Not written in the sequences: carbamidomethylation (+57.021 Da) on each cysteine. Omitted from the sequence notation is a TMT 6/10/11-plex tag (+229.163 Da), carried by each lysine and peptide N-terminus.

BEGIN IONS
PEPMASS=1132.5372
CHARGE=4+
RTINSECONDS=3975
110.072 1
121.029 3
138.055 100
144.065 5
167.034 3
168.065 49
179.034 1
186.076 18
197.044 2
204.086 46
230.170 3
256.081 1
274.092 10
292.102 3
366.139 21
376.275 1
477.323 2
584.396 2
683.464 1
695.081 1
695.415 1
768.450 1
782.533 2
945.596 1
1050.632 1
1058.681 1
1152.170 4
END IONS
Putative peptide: LLQVVYLHSNNITK, glycosylated (about 2426 Da of glycan, composition uncertain), taking the precursor as the M+1 isotope peak (confidence 90%)
Precursor neutral mass: 4526.120 Da
Explained peaks: 376.275 = y1 | 477.323 = y2 | 584.396 = b3 | 683.464 = b4 | 782.533 = b5 | 945.596 = b6 | 1058.681 = b7 | 138.055 = oxonium HexNAc fragment | 144.065 = oxonium HexNAc fragment | 168.065 = oxonium HexNAc-2H2O | 186.076 = oxonium HexNAc-H2O | 204.086 = oxonium HexNAc | 366.139 = oxonium HexHexNAc | 768.450 = Y1+++ | 1050.632 = Y0++ | 1152.170 = Y1++ | 110.072 = imm(H) | 230.170 = cleaved tag

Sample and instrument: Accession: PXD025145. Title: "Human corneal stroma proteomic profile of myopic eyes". Species: Homo sapiens. Experimental condition: run type: fraction series; material: corneal stroma tissue (surgical lenticule); clinical group: myopia; tmt channels: low myopia (3 pools) and high myopia (3 pools); fraction: fraction 14. Digestion protease: trypsin. The measurements used Q Exactive as the mass spectrometer and HCD for fragmentation.